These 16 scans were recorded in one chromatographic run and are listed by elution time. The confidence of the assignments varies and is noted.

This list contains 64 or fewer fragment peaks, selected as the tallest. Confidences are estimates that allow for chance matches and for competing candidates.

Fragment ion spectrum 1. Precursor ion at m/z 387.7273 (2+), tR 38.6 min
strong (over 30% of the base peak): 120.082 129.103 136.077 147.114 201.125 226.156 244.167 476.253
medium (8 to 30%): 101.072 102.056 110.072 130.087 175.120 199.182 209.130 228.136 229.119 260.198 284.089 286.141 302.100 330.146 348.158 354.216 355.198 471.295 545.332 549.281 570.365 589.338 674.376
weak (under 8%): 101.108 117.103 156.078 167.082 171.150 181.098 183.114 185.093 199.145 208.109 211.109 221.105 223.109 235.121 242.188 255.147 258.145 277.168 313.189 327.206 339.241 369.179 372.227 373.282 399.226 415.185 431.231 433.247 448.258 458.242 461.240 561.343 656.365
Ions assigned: 147.114 y1+ +K; 260.198 y2+ +L; 373.282 y3+ +L; 545.332 y5+ +GD; 674.376 y6+ +E; 229.119 b2+ +VE; 286.141 b3+ +G; 129.103 y1-H2O+; 130.087 y1-NH3+; 242.188 y2-H2O+; 656.365 y6-H2O+; 211.109 b2-H2O+; 201.125 a2+; 258.145 a3+; 284.089 EGD-H2O internal; 302.100 EGD internal; 399.226 GDLL internal; 415.185 EGDL internal; 101.108 Imm-K; 102.056 Imm-E
Candidate peptides: {"VEGDLLK picked at isotope +1": "99%"}
PTMs: none
Molecular formula: C34H60N8O12
Cleavages seen: 6 of 6

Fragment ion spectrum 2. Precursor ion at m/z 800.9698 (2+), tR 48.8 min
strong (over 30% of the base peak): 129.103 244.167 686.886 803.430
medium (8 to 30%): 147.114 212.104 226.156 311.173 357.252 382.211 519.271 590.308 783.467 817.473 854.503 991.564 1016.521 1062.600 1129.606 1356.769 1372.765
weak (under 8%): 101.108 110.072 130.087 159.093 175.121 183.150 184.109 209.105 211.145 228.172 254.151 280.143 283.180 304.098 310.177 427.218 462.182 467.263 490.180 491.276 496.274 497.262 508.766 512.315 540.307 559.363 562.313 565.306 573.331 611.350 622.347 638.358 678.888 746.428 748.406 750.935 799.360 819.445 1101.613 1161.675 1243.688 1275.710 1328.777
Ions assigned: 147.114 y1+ +K; 244.167 y2+ +P; 357.252 y3+ +L; 573.331 y5+ +SE; 783.467 y7+ +PL; 854.503 y8+ +A; 991.564 y9+ +H; 1062.600 y10+ +A; 1161.675 y11+ +V; 1275.710 y12+ +N; 638.358 y12++; 1372.765 y13+ +P; 686.886 y13++; 750.935 y14++ +K; 228.172 b2+ +VK; 746.428 b7+; 817.473 b8+ +A; 1243.688 b12+; 622.347 b12++; 1356.769 b13+ +L; 678.888 b13++; 129.103 y1-H2O+; 130.087 y1-NH3+; 226.156 y2-H2O+; 211.145 b2-NH3+; 1328.777 a13+; 184.109 PN-CO internal; 209.105 AH internal; 212.104 PN internal; 280.143 AHA internal; 311.173 PNV internal; 382.211 PNVA internal; 427.218 PLSE internal; 519.271 PNVAH internal; 540.307 PLSEL internal; 590.308 PNVAHA internal; 101.108 Imm-K; 110.072 Imm-H
Candidate peptides: {"VKPNVAHAPLSELPK picked at isotope +1": "99%"}
PTMs: none
Molecular formula: C73H122N20O20
Cleavages seen: 12 of 14

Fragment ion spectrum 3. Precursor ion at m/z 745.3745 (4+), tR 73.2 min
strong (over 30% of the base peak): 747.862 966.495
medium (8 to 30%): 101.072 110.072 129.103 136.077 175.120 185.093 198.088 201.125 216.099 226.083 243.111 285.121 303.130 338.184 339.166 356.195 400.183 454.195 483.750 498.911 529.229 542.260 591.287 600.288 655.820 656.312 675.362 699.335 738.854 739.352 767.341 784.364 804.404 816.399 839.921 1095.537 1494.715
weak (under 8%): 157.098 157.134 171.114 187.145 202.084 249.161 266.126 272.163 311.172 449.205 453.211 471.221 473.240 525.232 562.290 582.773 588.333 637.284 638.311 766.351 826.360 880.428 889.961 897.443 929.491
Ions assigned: 175.120 y1+ +R; 338.184 y2+ +Y; 588.333 y4+ +HI; 675.362 y5+ +S; 966.495 y8+ +PGH; 483.750 y8++; 1095.537 y9+ +E; 655.820 y11++ +SQ; 699.335 y12++ +S; 1494.715 y13+ +P; 747.862 y13++; 498.911 y13+++; 804.404 y14++ +I; 839.921 y15++ +A; 243.111 b2+ +QN; 356.195 b3+ +L; 471.221 b4+ +D; 542.260 b5+ +A; 784.364 b7+ +NQ; 897.443 b8+ +I; 880.428 b25+++; 738.854 y13-H2O++; 739.352 y13-NH3++; 226.083 b2-NH3+; 339.166 b3-NH3+; 453.211 b4-H2O+; 454.195 b4-NH3+; 525.232 b5-NH3+; 766.351 b7-H2O+; 767.341 b7-NH3+; 101.072 a1+; 157.098 PS-CO internal; 171.114 VA internal; 185.093 PS internal; 198.088 NT-H2O internal; 201.125 IS internal; 202.084 SN internal; 216.099 NT internal; 272.163 TVA internal; 285.121 SNT-H2O internal; 303.130 SNT internal; 400.183 PSSQ internal; 529.229 PSSQE internal; 110.072 Imm-H; 136.077 Imm-Y
Candidate peptides: {"QNLDANQISNTVAIPSSQEPGHSHIYR picked at isotope +2": "98%"}
PTMs: none
Molecular formula: C126H198N40O44
Cleavages seen: 17 of 26

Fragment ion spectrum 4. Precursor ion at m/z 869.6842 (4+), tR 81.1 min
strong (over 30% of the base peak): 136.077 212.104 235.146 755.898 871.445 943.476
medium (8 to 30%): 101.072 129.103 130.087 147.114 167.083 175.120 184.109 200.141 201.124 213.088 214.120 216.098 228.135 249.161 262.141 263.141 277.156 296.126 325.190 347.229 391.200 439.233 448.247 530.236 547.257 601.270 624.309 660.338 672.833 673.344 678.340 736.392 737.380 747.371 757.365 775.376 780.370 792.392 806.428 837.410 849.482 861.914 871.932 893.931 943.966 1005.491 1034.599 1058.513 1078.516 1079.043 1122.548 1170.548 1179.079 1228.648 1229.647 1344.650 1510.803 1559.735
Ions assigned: 147.114 y1+ +K; 262.141 y2+ +D; 448.247 y4+ +SV; 806.428 y7+ +KTE; 943.476 y8+ +H; 1058.513 y9+ +D; 1559.735 y14+; 780.370 y14++; 893.931 y16++ +NL; 1078.516 y20++; 1179.079 y22++ +NS; 263.141 b2+ +YV; 391.200 b3+ +Q; 678.340 b6+ +SSI; 792.392 b7+ +N; 129.103 y1-H2O+; 130.087 y1-NH3+; 1170.548 y22-NH3++; 547.257 b5-H2O+; 660.338 b6-H2O+; 775.376 b7-NH3+; 871.445 b8-H2O+; 235.146 a2+; 184.109 NP-CO internal; 200.141 VQ-CO internal; 201.124 SI internal; 212.104 NP internal; 214.120 NV internal; 216.098 QS internal; 228.135 VQ internal; 325.190 INP internal; 439.233 INPN internal; 101.072 Imm-Q; 136.077 Imm-Y
Candidate peptides: {"YVQSSINPNINSGNVVNLSEGEVDHKTESVDK picked at isotope +3": "80%"}

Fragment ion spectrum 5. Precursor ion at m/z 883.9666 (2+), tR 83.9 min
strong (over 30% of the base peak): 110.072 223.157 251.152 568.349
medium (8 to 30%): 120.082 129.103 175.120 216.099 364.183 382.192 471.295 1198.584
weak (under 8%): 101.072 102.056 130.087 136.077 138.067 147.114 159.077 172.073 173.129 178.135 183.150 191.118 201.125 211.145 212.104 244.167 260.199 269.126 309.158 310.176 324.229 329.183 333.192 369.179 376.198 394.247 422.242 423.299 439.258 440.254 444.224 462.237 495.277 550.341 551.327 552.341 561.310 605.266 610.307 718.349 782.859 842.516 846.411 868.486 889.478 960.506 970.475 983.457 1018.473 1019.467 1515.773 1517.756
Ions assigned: 147.114 y1+ +K; 260.199 y2+ +I; 471.295 y4+ +PN; 568.349 y5+ +P; 1515.773 y14+; 251.152 b2+ +HI; 382.192 b3+ +M; 495.277 b4+ +L; 610.307 b5+ +D; 970.475 b9+; 1198.584 b11+ +LD; 129.103 y1-H2O+; 130.087 y1-NH3+; 551.327 y5-NH3+; 364.183 b3-H2O+; 223.157 a2+; 159.077 TG internal; 212.104 PN internal; 309.158 PPN internal; 422.242 PPNI internal; 110.072 Imm-H
Candidate peptides: {"HIMLDTTTGLDPPNIK picked at isotope +1": "99%"}
PTMs: none
Molecular formula: C77H128N20O25S
Cleavages seen: 9 of 15

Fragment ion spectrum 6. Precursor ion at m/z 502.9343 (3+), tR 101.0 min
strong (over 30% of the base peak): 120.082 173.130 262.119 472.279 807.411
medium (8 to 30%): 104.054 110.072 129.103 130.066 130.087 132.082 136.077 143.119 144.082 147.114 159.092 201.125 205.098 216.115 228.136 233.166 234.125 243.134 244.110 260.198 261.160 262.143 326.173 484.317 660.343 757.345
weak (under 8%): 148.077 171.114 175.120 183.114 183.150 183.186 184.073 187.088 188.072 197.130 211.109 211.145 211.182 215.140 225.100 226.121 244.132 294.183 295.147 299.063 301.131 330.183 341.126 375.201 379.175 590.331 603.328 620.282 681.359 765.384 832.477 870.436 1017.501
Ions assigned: 147.114 y1+ +K; 261.160 y2+ +N; 620.282 y6+; 757.345 y7+ +H; 379.175 y7++; 870.436 y8+ +L; 1017.501 y9+ +F; 228.136 b2+ +IN; 375.201 b3+ +F; 129.103 y1-H2O+; 130.087 y1-NH3+; 244.132 y2-NH3+; 211.109 b2-NH3+; 104.054 Imm-M; 110.072 Imm-H; 120.082 Imm-F
Candidate peptides: {"INFLFLHGNGMNK picked at isotope +2": "99%"}
PTMs: none
Molecular formula: C69H105N19O17S
Cleavages seen: 8 of 12

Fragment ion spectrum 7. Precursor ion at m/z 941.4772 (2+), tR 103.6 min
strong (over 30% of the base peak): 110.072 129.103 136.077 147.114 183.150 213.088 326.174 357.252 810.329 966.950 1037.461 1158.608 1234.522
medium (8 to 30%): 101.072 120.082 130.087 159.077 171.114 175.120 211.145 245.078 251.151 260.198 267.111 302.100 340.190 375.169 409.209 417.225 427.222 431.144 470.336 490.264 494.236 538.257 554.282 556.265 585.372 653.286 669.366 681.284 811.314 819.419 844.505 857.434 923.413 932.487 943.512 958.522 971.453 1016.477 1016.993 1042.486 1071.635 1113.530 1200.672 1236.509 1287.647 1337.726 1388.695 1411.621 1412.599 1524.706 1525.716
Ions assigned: 147.114 y1+ +K; 260.198 y2+ +L; 357.252 y3+ +P; 470.336 y4+ +L; 844.505 y7+ +PYN; 1071.635 y9+ +LN; 1200.672 y10+ +E; 1337.726 y11+ +H; 669.366 y11++; 302.100 b3+ +ADD; 431.144 b4+ +E; 681.284 b6+ +LH; 810.329 b7+ +E; 923.413 b8+ +L; 1037.461 b9+ +N; 1411.621 b12+ +PYN; 1524.706 b13+ +L; 129.103 y1-H2O+; 130.087 y1-NH3+; 159.077 a2+; 183.150 LP-CO internal; 211.145 LP internal; 245.078 DE internal; 251.151 LH internal; 267.111 HE internal; 375.169 NPY internal; 494.236 HELN internal; 110.072 Imm-H; 136.077 Imm-Y; 1525.716 b13+ iso1
Candidate peptides: {"ADDELHELNPYNLPLK picked at isotope +1": "99%"}
PTMs: none
Molecular formula: C84H129N21O28
Cleavages seen: 11 of 15

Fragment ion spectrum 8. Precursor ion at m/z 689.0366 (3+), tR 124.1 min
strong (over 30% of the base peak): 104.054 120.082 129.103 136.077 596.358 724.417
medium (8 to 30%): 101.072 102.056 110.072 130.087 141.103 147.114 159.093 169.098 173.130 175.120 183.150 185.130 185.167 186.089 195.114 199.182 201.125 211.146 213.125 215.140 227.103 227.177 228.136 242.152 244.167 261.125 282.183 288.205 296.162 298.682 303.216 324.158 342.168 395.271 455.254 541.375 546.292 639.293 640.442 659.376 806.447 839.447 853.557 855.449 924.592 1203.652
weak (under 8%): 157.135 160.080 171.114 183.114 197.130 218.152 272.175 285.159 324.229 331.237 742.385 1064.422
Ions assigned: 175.120 y1+ +R; 288.205 y2+ +I; 546.292 y4+ +EE; 659.376 y5+ +I; 806.447 y6+ +F; 1203.652 y10+; 324.158 PPE internal; 101.072 Imm-Q; 102.056 Imm-E; 120.082 Imm-F; 136.077 Imm-Y
Candidate peptides: {"FKYPPEVPATQFIEEIR picked at isotope +1": "80%"}

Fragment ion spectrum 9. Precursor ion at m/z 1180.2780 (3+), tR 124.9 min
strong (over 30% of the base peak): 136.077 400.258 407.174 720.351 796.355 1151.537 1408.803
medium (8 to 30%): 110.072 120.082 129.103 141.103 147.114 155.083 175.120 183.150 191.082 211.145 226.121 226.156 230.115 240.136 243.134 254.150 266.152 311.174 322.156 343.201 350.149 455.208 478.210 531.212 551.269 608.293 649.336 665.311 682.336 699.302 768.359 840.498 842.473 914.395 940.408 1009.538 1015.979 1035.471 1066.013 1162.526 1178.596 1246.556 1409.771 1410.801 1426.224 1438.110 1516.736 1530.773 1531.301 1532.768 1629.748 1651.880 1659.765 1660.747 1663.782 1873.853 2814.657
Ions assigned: 147.114 y1+ +K; 400.258 y4+ +PGV; 840.498 y8+; 1408.803 y13+; 350.149 b2+ +YW; 407.174 b3+ +G; 478.210 b4+ +A; 1015.979 b18++; 129.103 y1-H2O+; 322.156 a2+; 226.121 GAP internal; 254.150 GPV internal; 110.072 Imm-H; 136.077 Imm-Y
Candidate peptides: {"YWGAPIPIVHC(cam)HDC(cam)GPVAVPDKDLPVMLPGVK picked at isotope +1": "90%"}
PTMs: carbamidomethylation on C11 and carbamidomethylation on C14
Molecular formula: C162H249N41O42S3
Cleavages seen: 8 of 31

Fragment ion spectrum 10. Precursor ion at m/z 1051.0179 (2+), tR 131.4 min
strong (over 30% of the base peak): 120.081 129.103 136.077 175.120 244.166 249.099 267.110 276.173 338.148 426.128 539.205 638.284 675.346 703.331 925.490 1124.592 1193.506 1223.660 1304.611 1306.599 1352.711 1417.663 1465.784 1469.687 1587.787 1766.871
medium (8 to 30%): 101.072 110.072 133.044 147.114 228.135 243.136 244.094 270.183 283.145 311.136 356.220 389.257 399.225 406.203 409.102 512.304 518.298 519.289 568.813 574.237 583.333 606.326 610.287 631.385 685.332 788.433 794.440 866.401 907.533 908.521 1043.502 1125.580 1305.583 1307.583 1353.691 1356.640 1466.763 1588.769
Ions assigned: 147.114 y1+ +K; 244.166 y2+ +P; 703.331 y6+; 866.401 y7+ +Y; 1193.506 y10+ +PDD; 1306.599 y11+ +L; 276.173 b2+ +FK; 389.257 b3+ +L; 518.298 b4+ +E; 631.385 b5+ +L; 794.440 b6+ +Y; 907.533 b7+ +L; 129.103 y1-H2O+; 356.220 LEL internal; 406.203 ELY internal; 120.081 Imm-F; 133.044 Imm-C(cam); 136.077 Imm-Y
Candidate peptides: {"FKLELYLPDDYPMC(cam)APK picked at isotope +1": "99%"}
PTMs: carbamidomethylation on C14
Molecular formula: C98H146N20O27S2
Cleavages seen: 10 of 16

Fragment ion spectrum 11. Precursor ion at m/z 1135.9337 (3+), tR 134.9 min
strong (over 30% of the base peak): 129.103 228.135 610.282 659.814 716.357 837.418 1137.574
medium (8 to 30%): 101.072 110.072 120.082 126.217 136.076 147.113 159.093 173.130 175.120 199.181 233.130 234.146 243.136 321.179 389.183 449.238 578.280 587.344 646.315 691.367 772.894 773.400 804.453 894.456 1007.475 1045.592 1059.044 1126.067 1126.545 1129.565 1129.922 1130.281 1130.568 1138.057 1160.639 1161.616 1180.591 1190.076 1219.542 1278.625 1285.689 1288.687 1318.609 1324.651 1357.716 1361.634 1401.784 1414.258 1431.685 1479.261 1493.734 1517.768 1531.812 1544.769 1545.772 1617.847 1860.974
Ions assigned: 147.113 y1+ +K; 234.146 y2+ +S; 321.179 y3+ +S; 449.238 y4+ +Q; 578.280 y5+ +E; 691.367 y6+ +L; 804.453 y7+ +L; 1045.592 y9+ +QL; 1160.639 y10+ +D; 1288.687 y11+ +K; 1401.784 y12+ +I; 1617.847 y14+ +SE; 228.135 b2+ +VQ; 1007.475 b9+; 1219.542 b11+ +PD; 610.282 b11++; 1318.609 b12+ +V; 659.814 b12++; 1431.685 b13+ +L; 716.357 b13++; 1544.769 b14+ +I; 772.894 b14++; 837.418 b15++ +E; 129.103 y1-H2O+; 1129.565 precursor-NH3+++; 243.136 IE internal; 101.072 Imm-Q; 110.072 Imm-H; 773.400 b14++ iso1; 1545.772 b14+ iso1
Candidate peptides: {"VQAHGDRENPDVLIEISEIKDQLLLEQSSK picked at isotope +2": "70%", "VQAHGDRENPDVLIEISEIKDQ(deam)LLLEQSSK picked at isotope +1": "30%"}

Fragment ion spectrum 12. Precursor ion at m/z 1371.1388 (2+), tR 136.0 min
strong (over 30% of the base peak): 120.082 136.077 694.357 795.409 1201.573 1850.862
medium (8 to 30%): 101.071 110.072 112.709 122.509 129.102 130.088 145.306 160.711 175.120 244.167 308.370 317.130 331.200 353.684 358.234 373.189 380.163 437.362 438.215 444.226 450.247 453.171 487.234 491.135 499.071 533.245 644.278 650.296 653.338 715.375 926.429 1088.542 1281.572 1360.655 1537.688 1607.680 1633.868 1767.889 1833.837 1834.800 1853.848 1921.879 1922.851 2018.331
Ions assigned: 244.167 y2+ +PK; 331.200 y3+ +S; 694.357 y6+ +PEH; 795.409 y7+ +T; 1201.573 y10+ +MQF; 1850.862 y15+; 129.102 y1-H2O+; 130.088 y1-NH3+; 450.247 y4-H2O+; 1833.837 y15-NH3+; 380.163 b3-H2O+; 373.189 PFQ internal; 444.226 APFQ internal; 487.234 PFQN internal; 650.296 PFQNY internal; 101.071 Imm-Q; 110.072 Imm-H; 120.082 Imm-F; 136.077 Imm-Y
Candidate peptides: {"FSYYGLSAPFQNYMQFTPEHSPK picked at isotope +2": "90%"}
PTMs: none
Molecular formula: C129H175N29O36S
Cleavages seen: 6 of 22

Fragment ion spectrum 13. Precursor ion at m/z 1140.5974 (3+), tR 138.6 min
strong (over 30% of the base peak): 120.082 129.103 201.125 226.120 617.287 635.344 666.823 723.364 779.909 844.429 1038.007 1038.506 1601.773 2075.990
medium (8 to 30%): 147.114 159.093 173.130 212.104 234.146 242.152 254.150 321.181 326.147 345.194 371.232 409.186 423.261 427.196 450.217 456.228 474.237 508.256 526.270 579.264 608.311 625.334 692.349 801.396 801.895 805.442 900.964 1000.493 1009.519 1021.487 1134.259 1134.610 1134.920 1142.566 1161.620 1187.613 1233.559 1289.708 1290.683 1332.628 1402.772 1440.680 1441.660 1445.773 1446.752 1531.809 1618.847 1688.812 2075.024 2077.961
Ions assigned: 147.114 y1+ +K; 234.146 y2+ +S; 321.181 y3+ +S; 450.217 y4+ +E; 579.264 y5+ +E; 692.349 y6+ +L; 805.442 y7+ +L; 1161.620 y10+ +DQL; 1289.708 y11+ +K; 1402.772 y12+ +I; 1531.809 y13+ +E; 1618.847 y14+ +S; 242.152 b2+ +IQ; 1021.487 b9+; 1233.559 b11+ +PD; 617.287 b11++; 1332.628 b12+ +V; 666.823 b12++; 723.364 b13++ +L; 779.909 b14++ +I; 844.429 b15++ +E; 900.964 b16++ +I; 129.103 y1-H2O+; 1000.493 b18-NH3++; 1134.259 precursor-H2O+++; 1134.610 precursor-NH3+++; 173.130 IS-CO internal; 201.125 IS internal; 212.104 NP internal; 371.232 EIK internal
Candidate peptides: {"IQAHGDRENPDVLIEISEIKDQLLLEESSK picked at isotope +1": "99%"}
PTMs: none
Molecular formula: C147H244N40O53
Cleavages seen: 19 of 29

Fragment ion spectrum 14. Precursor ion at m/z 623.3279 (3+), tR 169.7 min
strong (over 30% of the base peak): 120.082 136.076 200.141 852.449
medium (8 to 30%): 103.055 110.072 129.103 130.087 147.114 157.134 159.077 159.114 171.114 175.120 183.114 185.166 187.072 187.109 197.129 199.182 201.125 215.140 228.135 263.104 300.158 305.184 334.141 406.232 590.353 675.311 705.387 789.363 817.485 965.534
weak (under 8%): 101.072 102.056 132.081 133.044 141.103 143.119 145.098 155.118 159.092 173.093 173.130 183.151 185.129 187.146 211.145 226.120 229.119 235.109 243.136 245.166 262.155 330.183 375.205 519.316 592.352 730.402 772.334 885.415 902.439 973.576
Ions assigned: 147.114 y1+ +K; 305.184 y3+ +GT; 406.232 y4+ +T; 519.316 y5+ +I; 590.353 y6+ +A; 705.387 y7+ +D; 852.449 y8+ +F; 965.534 y9+ +I; 228.135 b2+ +NL; 375.205 b3+ +F; 675.311 b7+; 789.363 b8+ +N; 902.439 b9+ +L; 129.103 y1-H2O+; 130.087 y1-NH3+; 772.334 b8-NH3+; 885.415 b9-NH3+; 200.141 a2+; 157.134 AI-CO internal; 159.077 TG internal; 185.129 AI internal; 187.072 GE internal; 187.146 IT-CO internal; 197.129 IT-H2O internal; 215.140 IT internal; 235.109 FD-CO internal; 263.104 FD internal; 300.158 DAI internal; 334.141 FDA internal; 102.056 Imm-E; 120.082 Imm-F
Candidate peptides: {"NLFGGGENLIFDAITGTK picked at isotope +1": "99%"}
PTMs: none
Molecular formula: C84H131N21O27
Cleavages seen: 12 of 17

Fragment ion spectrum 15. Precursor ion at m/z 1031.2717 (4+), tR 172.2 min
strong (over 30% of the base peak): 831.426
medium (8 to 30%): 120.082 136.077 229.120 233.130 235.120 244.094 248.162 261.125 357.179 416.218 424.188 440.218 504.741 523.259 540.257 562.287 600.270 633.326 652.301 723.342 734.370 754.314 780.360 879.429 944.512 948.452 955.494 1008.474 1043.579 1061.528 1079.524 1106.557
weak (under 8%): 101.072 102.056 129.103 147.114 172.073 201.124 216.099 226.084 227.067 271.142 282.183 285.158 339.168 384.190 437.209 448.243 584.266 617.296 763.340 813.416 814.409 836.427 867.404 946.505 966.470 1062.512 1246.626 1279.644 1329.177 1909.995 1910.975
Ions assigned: 147.114 y1+ +K; 248.162 y2+ +T; 448.243 y4+ +AE; 562.287 y5+ +N; 633.326 y6+ +A; 734.370 y7+ +T; 831.426 y8+ +P; 416.218 y8++; 944.512 y9+ +L; 1043.579 y10+ +V; 1909.995 y17+; 955.494 y17++; 1279.644 y23++; 1329.177 y24++ +V; 244.094 b2+ +QD; 357.179 b3+ +L; 617.296 b5+ +PY; 780.360 b6+ +Y; 879.429 b7+ +V; 1008.474 b8+ +E; 129.103 y1-H2O+; 813.416 y8-H2O+; 226.084 b2-H2O+; 227.067 b2-NH3+; 339.168 b3-H2O+; 437.209 b4-NH3+; 600.270 b5-NH3+; 763.340 b6-NH3+; 101.072 a1+; 216.099 a2+; 172.073 GN internal; 201.124 DL-CO internal; 229.120 DL internal; 233.130 PY-CO internal; 235.120 PH internal; 261.125 PY internal; 271.142 GNV internal; 285.158 LGN internal; 384.190 PTAN internal; 424.188 PYY internal; 523.259 PYYV internal; 652.301 PYYVE internal; 723.342 PYYVEA internal; 102.056 Imm-E; 120.082 Imm-F; 136.077 Imm-Y
Candidate peptides: {"QDLPYYVEALGNVVSNTQFAPHEFNEIVLPTANAETK picked at isotope +3": "95%", "QDLPYYVEALGN(deam)VVSNTQFAPHEFNEIVLPTANAETK picked at isotope +2": "5%"}
PTMs: none
Molecular formula: C186H280N46O60
Cleavages seen: 18 of 36

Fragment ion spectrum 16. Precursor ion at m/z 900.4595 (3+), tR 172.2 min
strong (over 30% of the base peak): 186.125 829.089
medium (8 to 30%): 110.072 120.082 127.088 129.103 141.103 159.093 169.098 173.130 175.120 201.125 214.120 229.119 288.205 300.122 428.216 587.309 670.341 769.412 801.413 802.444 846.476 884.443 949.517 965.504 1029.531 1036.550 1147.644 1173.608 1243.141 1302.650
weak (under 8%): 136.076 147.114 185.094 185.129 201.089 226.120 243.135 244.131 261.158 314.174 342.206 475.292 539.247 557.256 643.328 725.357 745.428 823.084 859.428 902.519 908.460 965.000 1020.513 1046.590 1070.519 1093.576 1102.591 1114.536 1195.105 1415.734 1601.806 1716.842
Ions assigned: 175.120 y1+ +R; 288.205 y2+ +L; 745.428 y6+; 802.444 y7+ +G; 949.517 y8+ +F; 1036.550 y9+ +S; 1173.608 y10+ +H; 587.309 y10++; 1302.650 y11+ +E; 1415.734 y12+ +I; 1601.806 y13+ +W; 801.413 y13++; 1716.842 y14+ +D; 908.460 y15++ +V; 965.000 y16++ +L; 1029.531 y17++ +E; 1093.576 y18++ +K; 1243.141 y21++ +PSD; 829.089 y21+++; 214.120 b2+ +NV; 1020.513 y17-H2O++; 965.504 b9-NH3+; 186.125 a2+; 173.130 SI-CO internal; 185.094 PS internal; 201.125 SI internal; 243.135 EL internal; 244.131 DK internal; 300.122 PSD internal; 342.206 ELV internal; 428.216 PSDK internal; 557.256 PSDKE internal; 670.341 PSDKEL internal; 110.072 Imm-H; 120.082 Imm-F; 159.093 Imm-W
Candidate peptides: {"NVPSDKELVDWIEHSFGSIQELR picked at isotope +1": "98%"}
PTMs: none
Molecular formula: C120H184N32O39
Cleavages seen: 16 of 22

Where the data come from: Sample: Candida albicans. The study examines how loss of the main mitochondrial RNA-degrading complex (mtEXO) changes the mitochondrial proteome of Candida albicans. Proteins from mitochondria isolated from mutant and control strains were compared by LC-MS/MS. Sample details: material: isolated mitochondria; extract: FASP trypsin digest. The sample was digested using trypsin. How were the spectra acquired? On LTQ Orbitrap Elite, using HCD.